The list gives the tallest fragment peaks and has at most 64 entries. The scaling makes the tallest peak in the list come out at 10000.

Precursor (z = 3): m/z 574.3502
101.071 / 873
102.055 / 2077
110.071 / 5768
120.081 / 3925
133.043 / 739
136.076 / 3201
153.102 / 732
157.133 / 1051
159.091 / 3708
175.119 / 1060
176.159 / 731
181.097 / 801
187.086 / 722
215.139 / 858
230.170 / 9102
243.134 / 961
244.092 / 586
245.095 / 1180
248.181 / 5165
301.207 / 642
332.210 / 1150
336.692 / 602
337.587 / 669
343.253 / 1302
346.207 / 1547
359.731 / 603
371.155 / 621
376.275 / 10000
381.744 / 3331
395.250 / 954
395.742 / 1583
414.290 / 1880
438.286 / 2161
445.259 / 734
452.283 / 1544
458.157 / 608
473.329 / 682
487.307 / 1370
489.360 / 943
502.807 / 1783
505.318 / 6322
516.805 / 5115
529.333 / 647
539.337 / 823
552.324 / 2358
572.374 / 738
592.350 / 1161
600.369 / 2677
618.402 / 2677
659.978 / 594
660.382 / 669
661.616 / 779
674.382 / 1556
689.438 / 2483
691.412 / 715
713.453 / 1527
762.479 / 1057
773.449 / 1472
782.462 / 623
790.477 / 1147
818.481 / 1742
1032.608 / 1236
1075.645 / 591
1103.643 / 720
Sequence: [+229.1629]-RFGTVLEALEK[+229.1629] (confidence 0.99)
PTMs: a TMT 6/10/11-plex tag on the N-terminus and a TMT 6/10/11-plex tag on K11
Elemental formula: C73[13C]8H135N17[15N]2O21
Calculated monoisotopic mass: 1720.0289 Da
Precursor error: -0.1 ppm
Share of listed intensity explained: 53%
Bonds covered: 7 of 10
Species: Mus musculus
Observed mass: 1720.029 Da
Assignments: 376.275 [y1] | 505.318 [y2] | 618.402 [y3] | 689.438 [y4] | 818.481 [y5] | 691.412 [b4] | 346.207 [b4++] | 790.477 [b5] | 395.742 [b5++] | 452.283 [b6++] | 1032.608 [b7] | 516.805 [b7++] | 1103.643 [b8] | 552.324 [b8++] | 487.307 [y2-H2O] | 674.382 [b4-NH3] | 773.449 [b5-NH3] | 762.479 [a5] | 1075.645 [a8] | 215.139 [internal LE-CO] | 243.134 [internal LE] | 102.055 [immonium E] | 120.081 [immonium F] | 230.170 [intact tag]

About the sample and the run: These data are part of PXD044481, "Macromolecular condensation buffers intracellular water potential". The sample analysed here came from Mus musculus. The sample: material: primary lung fibroblasts; tmt channels: control, hypoosmotic, hyperosmotic, low temperature, high temperature (duplicates) mixed in one run. Digestion: trypsin. The instrument in this experiment was Q Exactive; ions were fragmented by HCD.